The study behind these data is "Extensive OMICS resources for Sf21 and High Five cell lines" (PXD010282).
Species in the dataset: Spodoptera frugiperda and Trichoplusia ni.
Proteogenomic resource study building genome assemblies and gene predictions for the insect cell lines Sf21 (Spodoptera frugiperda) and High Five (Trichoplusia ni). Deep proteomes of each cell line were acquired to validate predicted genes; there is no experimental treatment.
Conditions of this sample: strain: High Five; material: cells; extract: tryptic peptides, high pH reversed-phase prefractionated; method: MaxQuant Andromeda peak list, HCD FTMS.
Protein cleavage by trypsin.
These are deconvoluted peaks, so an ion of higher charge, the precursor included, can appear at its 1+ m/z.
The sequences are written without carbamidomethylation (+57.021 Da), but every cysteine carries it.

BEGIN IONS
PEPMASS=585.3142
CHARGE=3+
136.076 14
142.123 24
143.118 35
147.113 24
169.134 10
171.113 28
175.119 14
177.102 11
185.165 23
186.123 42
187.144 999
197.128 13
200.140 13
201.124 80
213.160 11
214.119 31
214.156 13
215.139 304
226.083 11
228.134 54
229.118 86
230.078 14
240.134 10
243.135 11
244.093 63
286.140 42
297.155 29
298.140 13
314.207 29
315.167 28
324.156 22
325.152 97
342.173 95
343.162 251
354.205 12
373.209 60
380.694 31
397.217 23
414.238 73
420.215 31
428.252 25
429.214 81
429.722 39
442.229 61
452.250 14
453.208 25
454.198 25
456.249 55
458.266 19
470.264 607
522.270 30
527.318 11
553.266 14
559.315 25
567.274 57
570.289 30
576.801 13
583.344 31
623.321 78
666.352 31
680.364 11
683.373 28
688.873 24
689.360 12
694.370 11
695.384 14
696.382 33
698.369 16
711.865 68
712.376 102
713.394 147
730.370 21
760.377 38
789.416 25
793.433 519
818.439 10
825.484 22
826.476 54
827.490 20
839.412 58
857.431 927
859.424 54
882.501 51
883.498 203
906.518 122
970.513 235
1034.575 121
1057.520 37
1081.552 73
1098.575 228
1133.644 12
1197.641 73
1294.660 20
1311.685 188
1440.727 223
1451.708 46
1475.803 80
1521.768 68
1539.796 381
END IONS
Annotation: y1 +R = 175.119, y4 +LM(+15.99)S = 522.270, y5 +T = 623.321, y6 +H = 760.377, y6(2+) = 380.694, y7 +P = 857.431, y7(2+) = 429.214, y8 +L = 970.513, y9 +Q = 1098.575, y10 +V = 1197.641, y11 +N = 1311.685, y12 +E = 1440.727, y13 +V = 1539.796, b2 +TI = 215.139, b3 +V = 314.207, y6-64 = 696.382, y7-64 = 793.433, y7-18 = 839.412, y7-64(2+) = 397.217, y7-18(2+) = 420.215, y8-64 = 906.518, y9-64 = 1034.575, y9-17 = 1081.552, y10-64 = 1133.644, y11-17 = 1294.660, y12-18(2+) = 711.865, y13-64 = 1475.803, b2-18 = 197.128, a2 = 187.144, IV-28 internal = 185.165, NV-28 internal = 186.123, VQ-28 internal = 200.140, VE-28 internal = 201.124, IV internal = 213.160, NV internal = 214.119, EN-18 internal = 226.083, VQ internal = 228.134, VE internal = 229.118, EN internal = 244.093, VEN-18 internal = 325.152, VEN internal = 343.162, VENV internal = 442.229, IVEN internal = 456.249
Ranking: {"TIVENVQLPHTLM(+15.99)SR": "99%"}
Modified residues: oxidation on M13
Chemical formula: C75H128N22O24S
Precursor mass error: +0.9 ppm
Measured neutral mass: 1752.921 Da
Order not fixed by the main ion series: T1-I2, L12-S14